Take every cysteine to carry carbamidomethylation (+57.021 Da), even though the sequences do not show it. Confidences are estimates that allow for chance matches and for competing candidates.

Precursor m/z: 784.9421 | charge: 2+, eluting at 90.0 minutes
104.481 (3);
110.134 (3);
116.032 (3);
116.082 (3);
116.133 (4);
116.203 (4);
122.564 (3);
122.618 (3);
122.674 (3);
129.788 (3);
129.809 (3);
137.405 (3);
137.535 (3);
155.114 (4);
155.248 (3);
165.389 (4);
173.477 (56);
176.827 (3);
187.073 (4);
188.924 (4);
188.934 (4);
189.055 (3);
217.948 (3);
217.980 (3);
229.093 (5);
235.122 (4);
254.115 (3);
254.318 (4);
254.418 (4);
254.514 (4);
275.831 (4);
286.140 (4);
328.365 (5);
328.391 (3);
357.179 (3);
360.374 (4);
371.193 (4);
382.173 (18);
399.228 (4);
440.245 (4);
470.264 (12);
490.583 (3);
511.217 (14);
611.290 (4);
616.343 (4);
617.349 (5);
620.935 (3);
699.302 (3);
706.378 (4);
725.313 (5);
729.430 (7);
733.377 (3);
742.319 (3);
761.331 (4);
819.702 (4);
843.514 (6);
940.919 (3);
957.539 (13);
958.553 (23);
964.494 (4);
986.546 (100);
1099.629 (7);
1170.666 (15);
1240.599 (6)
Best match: GEVLALPGTLFPAQR
Confidence: good
Mods: none
Chemical formula: C72H117N19O20
Calculated mass: 1567.8722 Da
Precursor error: -1.6 ppm
Share of listed intensity explained: 31%
Bond coverage: 5 of 14
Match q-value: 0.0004
Protein match: Selenocysteine-specific elongation factor (selB, Q72ER9)
Taxon: Nitratidesulfovibrio vulgaris
Order not fixed by the main ion series: G1-E2, P7-R15
Peak labels:
986.546 y9+
1170.666 y11+
470.264 b5+
1099.629 y10+
286.140 b3+
399.228 b4+
187.073 b2+

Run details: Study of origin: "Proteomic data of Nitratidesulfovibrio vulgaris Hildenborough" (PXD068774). In terms of species, the sample is from Nitratidesulfovibrio vulgaris str. Hildenborough. Recorded for this sample: strain: Hildenborough DSM 644; material: whole cell pellet; treatment: no sulfamethoxazole; dose: 0 µM; medium: hydrogen, acetate, sulfate; time: day 31, late stationary phase; extract: tryptic digest of crude extract. Proteins were cut into peptides with trypsin. Instrument = Orbitrap Fusion; fragmentation = HCD.